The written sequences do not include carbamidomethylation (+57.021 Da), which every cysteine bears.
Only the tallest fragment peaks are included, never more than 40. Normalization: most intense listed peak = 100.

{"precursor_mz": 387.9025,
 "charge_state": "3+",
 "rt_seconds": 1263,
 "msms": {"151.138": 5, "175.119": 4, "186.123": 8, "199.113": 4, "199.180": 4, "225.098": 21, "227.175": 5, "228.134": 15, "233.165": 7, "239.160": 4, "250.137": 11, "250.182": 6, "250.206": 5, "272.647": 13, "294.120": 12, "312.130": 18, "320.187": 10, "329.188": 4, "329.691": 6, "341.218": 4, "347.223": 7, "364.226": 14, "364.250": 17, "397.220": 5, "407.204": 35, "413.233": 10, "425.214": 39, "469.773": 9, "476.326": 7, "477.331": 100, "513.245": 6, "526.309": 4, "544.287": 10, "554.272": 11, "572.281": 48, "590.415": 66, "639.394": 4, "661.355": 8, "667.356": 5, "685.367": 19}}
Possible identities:
- SHSIFLINVK[Label:2H(4)], near certain
Modifications: a SILAC label on K10
Formula: C54H84[2H]4N14O14
Error: +0.1 ppm
Bonds covered: 8 of 9
Measured neutral mass: 1160.686 Da
Order taken from the database: S1-H2
Fragment assignments:
y1 151.138
internal-LI-28 199.180
b2 225.098
internal-LI 227.175
internal-IN 228.134
y2 250.206
b3-18 294.120
b3 312.130
internal-LIN 341.218
y3-17 347.223
y3 364.250
a4 397.220
b4-18 407.204
b4 425.214
y4 477.331
a5 544.287
b5-18 554.272
b5 572.281
y5 590.415
b6-18 667.356
b6 685.367

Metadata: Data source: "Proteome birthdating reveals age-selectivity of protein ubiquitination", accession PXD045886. Biological source: Homo sapiens. Cell lysis in urea, trypsin or Lys-C digestion (S-Trap), optional Ke-GG antibody enrichment of ubiquitin remnant peptides or high-pH StageTip fractionation; nanoLC C18 120 min gradient on Orbitrap Fusion Lumos, DDA with 500K MS1 for NeuCode quantification. The sample: treatment: vehicle (DMSO). The peptides come from proteins digested with trypsin. Mass spectrometer: Orbitrap Fusion Lumos. Fragmentation method: HCD.